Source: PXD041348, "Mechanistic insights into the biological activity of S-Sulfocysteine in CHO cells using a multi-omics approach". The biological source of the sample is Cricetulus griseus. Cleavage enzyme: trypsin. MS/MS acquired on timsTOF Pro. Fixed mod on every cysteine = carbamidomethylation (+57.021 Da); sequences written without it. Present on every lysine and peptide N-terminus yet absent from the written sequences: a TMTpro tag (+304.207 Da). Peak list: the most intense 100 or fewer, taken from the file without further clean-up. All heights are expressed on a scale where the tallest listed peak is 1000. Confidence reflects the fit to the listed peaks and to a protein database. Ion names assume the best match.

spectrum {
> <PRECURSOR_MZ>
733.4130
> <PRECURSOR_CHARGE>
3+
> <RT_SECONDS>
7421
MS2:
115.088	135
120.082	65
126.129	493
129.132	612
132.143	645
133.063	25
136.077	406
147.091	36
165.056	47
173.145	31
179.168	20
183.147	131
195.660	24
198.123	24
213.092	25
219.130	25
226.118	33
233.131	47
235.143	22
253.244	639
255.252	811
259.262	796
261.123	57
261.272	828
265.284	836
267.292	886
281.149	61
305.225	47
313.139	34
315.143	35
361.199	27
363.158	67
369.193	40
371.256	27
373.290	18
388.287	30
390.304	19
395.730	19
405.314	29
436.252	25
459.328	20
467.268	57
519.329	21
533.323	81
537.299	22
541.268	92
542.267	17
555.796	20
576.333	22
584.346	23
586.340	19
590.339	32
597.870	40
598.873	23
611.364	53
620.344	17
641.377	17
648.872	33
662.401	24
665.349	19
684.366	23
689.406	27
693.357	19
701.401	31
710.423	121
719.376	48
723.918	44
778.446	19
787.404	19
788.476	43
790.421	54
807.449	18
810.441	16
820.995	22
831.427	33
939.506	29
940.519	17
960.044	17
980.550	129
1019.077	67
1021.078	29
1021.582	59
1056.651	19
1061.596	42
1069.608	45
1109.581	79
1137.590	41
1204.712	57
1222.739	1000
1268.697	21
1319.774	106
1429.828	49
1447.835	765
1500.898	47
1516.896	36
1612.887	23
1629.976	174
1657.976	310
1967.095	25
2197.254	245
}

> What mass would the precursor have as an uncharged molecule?
Result 2197.217 Da; calc: (m/z − 1.00728) × 3.

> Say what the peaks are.
y2 +VY 281.149 | y4 +PY 541.268 | b2 +ID 533.323 | b4 +QE 790.421 | b5 +K 1222.739 | b6 +P 1319.774 | b7 +Q 1447.835 | b9 +PI 1657.976 | b5-H2O 1204.712 | b7-H2O 1429.828 | a1 390.304 | a9 1629.976 | int(PQPI) 436.252 | imm Y 136.077 | reporter ion 126.129 | reporter ion 129.132 | reporter ion 132.143 | y4 isotope 542.267

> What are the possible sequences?
  IDQEKPQPIPYVY, probability 0.98